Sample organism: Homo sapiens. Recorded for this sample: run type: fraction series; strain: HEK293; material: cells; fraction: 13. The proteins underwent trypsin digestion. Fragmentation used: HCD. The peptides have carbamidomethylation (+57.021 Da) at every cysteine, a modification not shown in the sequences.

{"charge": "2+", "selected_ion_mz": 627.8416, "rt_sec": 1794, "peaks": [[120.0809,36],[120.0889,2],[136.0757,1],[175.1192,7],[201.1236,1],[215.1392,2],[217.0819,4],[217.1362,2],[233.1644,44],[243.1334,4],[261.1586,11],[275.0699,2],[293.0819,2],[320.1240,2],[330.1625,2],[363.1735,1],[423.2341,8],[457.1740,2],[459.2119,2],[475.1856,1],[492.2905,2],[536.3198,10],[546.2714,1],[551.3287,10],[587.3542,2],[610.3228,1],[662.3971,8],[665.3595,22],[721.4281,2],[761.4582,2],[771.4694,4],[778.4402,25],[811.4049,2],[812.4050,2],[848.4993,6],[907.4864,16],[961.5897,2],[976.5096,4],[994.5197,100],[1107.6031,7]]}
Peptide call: FLSQ[Deamidated]LEITFR
Confidence in the match: 0.99
Mods: deamidation on Q4
Calculated monoisotopic mass: 1253.6656 Da
Precursor mass error: +2.4 ppm
Intensity explained: 83%
Cleavages seen: 8 of 9
Protein: ATP-binding cassette sub-family E member 1 (ABCE1, P61221)
Residues: 558-567
Protein's organism: Homo sapiens
Precursor neutral mass: 1253.669 Da
Residues whose order the peaks leave open: T8-F9
Peak annotations:
  175.1192 y1
  423.2341 y3
  536.3198 y4
  665.3595 y5
  778.4402 y6
  907.4864 y7
  994.5197 y8
  1107.6031 y9
  261.1586 b2
  976.5096 y8-H2O
  233.1644 a2
  201.1236 internal LS
  215.1392 internal IT
  217.0819 internal SQ[Deamidated]
  243.1334 internal Q[Deamidated]L
  330.1625 internal LSQ[Deamidated]
  120.0809 immonium F